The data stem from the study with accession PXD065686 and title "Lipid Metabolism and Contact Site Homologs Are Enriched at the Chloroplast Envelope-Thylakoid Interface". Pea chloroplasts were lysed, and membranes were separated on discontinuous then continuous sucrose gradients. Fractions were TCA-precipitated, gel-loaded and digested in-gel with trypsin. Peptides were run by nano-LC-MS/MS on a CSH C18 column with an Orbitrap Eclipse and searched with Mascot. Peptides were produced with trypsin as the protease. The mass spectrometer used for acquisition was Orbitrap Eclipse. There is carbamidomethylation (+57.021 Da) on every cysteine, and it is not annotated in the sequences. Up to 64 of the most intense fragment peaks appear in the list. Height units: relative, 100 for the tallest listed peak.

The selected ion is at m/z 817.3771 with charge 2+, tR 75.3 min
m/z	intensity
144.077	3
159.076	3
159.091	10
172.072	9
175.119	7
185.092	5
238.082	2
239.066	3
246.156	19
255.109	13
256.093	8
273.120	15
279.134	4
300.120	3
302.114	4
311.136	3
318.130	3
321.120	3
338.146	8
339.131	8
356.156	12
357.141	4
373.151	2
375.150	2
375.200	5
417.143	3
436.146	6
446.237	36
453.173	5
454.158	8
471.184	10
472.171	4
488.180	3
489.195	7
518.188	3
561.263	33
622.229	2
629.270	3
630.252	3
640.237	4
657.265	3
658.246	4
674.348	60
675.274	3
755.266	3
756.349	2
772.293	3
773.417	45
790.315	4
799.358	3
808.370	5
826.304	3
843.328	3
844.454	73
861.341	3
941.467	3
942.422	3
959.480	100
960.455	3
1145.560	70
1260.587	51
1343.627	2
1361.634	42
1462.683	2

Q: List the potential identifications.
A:
1. NGTTDWDAVIDAEAR (high)

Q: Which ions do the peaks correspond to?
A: 144.077 a2, 159.076 int GT, 159.091 imm W, 172.072 b2, 175.119 y1, 246.156 y2, 255.109 b3-H2O, 256.093 b3-NH3, 273.120 b3, 300.120 int TTD-H2O, 302.114 int DW, 318.130 int TTD, 356.156 b4-H2O, 357.141 b4-NH3, 373.151 int WDA, 375.150 int GTTD, 375.200 y3, 417.143 int DWD, 446.237 y4, 471.184 b5-H2O, 472.171 b5-NH3, 488.180 int DWDA, 489.195 b5, 518.188 int TDWD, 561.263 y5, 657.265 b6-H2O, 658.246 b6-NH3, 674.348 y6, 675.274 b6, 772.293 b7-H2O, 773.417 y7, 808.370 prec-H2O 2+, 843.328 b8-H2O, 844.454 y8, 861.341 b8, 941.467 y9-H2O, 959.480 y9, 1145.560 y10, 1260.587 y11, 1343.627 y12-H2O, 1361.634 y12, 1462.683 y13